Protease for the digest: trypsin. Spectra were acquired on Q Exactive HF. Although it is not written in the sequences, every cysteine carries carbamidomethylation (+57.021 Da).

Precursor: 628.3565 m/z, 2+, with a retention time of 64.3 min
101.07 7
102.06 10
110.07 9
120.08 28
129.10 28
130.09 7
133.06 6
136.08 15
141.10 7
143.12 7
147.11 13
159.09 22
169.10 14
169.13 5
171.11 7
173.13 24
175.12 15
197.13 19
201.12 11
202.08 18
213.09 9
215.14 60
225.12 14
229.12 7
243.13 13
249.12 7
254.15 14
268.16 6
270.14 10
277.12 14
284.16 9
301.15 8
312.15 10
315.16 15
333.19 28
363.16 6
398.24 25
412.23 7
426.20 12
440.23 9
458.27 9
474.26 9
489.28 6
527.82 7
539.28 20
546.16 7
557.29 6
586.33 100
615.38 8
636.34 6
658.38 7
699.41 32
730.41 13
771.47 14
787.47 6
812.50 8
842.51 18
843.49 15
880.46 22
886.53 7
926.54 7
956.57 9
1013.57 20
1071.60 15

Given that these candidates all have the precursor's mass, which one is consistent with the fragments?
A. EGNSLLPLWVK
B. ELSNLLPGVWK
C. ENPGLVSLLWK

Chosen: B (ELSNLLPGVWK). b and y ions matched: 1 for A, 10 for B and 2 for C.

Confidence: secure, 99%
Peak assignments: 102.06 (a1), 129.10 (y1-H2O), 130.09 (y1-NH3), 147.11 (y1), 159.09 (immonium W), 173.13 (internal LS-CO), 201.12 (internal LS), 202.08 (internal SN), 215.14 (a2), 225.12 (b2-H2O), 243.13 (b2), 254.15 (internal PGV), 268.16 (internal LPG), 312.15 (b3-H2O), 315.16 (internal LSN), 333.19 (y2), 398.24 (y7-NH3^2), 426.20 (b4-H2O), 440.23 (internal PGVW), 489.28 (y4), 539.28 (b5-H2O), 557.29 (b5), 586.33 (y5), 699.41 (y6), 812.50 (y7), 926.54 (y8), 1013.57 (y9)